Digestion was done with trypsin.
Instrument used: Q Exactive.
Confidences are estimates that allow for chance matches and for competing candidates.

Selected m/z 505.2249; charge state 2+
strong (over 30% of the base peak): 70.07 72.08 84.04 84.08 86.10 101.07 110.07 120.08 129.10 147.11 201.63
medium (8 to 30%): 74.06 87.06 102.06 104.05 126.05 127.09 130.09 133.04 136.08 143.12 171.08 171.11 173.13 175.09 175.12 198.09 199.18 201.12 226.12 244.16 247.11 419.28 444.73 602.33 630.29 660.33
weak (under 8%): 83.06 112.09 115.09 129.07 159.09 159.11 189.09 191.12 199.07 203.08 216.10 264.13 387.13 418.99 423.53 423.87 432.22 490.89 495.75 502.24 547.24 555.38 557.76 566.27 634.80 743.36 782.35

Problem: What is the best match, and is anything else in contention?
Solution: AMM[Oxidation]LDQER
Confidence: near certain, 98%

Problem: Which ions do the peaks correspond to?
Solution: 86.10 = immonium L/I, 84.04 = immonium E-H2O, 101.07 = immonium Q, 175.12 = y1, 104.05 = immonium M, 102.06 = immonium E, 175.09 = a2, 660.33 = y5, 743.36 = y6-CH4SO, 547.24 = y4, 112.09 = immonium R-NH3, 432.22 = y3, 203.08 = b2